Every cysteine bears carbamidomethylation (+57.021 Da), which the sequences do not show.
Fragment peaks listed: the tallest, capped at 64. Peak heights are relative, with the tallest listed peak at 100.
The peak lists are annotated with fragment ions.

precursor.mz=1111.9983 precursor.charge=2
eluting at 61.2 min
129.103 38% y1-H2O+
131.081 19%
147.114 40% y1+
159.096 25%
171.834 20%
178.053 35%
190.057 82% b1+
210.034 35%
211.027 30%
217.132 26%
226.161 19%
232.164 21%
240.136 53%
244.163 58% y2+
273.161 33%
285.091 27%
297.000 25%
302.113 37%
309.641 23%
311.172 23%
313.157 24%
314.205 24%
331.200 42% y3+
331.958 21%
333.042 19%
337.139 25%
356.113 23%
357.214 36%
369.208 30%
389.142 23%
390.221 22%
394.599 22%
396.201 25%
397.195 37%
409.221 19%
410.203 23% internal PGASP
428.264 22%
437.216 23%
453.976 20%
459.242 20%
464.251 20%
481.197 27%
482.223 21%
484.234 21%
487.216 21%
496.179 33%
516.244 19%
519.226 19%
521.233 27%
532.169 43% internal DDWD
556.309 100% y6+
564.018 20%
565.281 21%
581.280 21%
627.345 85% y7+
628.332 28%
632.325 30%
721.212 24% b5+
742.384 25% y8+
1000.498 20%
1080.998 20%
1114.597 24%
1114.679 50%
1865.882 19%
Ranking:
* [+42.0106]-M[+15.9949]DDWDYLEKQVDAPGASPK (confidence 0.90)
Formula: C97H143N23O35S
Monoisotopic mass: 2221.9838 Da
Explained intensity: 29%
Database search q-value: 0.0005
From protein: RRM domain-containing protein (CHLRE_04g213905v5, A0A2K3DTX1)
Protein positions: 1-19
Order not shown by the fragments: D2-D5, Y6-V11, P14-A16

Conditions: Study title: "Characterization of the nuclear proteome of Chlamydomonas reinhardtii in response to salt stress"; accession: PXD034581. In terms of species, the sample is from Chlamydomonas reinhardtii. Recorded for this sample: strain: CC-503 cw92 mt+; material: cells; extract: nuclear proteins; medium: TAP medium; time: 24 h. Protease for the digest: trypsin. Which instrument? maXis.